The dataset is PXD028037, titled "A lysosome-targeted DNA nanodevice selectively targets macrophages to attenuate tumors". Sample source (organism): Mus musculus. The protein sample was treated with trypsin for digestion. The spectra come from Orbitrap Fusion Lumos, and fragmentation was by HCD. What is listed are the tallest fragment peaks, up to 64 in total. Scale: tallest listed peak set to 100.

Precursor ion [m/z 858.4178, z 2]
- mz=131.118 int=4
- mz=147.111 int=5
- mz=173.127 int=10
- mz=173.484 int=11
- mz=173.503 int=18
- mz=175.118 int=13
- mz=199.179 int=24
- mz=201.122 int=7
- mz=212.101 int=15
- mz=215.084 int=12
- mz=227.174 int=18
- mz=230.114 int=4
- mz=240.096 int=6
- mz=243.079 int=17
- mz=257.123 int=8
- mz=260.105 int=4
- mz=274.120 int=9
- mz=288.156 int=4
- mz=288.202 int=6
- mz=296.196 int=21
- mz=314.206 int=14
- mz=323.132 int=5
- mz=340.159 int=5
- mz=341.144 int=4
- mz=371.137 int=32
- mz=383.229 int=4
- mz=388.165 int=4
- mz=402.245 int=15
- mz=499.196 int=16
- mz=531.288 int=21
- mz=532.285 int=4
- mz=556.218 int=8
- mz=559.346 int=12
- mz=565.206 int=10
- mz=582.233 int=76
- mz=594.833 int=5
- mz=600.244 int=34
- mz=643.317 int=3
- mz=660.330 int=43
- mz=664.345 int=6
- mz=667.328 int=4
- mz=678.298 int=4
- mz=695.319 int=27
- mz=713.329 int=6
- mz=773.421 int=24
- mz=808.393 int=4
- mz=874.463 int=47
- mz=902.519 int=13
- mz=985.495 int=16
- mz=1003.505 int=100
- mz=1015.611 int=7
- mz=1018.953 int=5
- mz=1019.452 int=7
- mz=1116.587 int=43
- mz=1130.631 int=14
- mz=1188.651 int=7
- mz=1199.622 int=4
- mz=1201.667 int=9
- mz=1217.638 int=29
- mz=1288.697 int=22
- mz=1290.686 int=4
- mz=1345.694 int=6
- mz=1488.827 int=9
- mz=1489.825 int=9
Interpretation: C(+39.99)VQQTIETIEENIR
Probability: 0.75
Observed mass: 1714.821 Da
Fragment assignments: 175.118 [y1+] | 212.101 [internal QT-H2O] | 215.084 [a2+] | 230.114 [internal QT] | 243.079 [b2+] | 257.123 [internal QQ] | 288.202 [y2+] | 371.137 [b3+] | 402.245 [y3+] | 499.196 [b4+] | 531.288 [y4+] | 582.233 [b5-H2O+] | 600.244 [b5+] | 660.330 [y5+] | 664.345 [y11-H2O++] | 695.319 [b6-H2O+] | 713.329 [b6+] | 773.421 [y6+] | 874.463 [y7+] | 985.495 [y8-H2O+] | 1003.505 [y8+] | 1116.587 [y9+] | 1199.622 [y10-H2O+] | 1217.638 [y10+] | 1345.694 [y11+]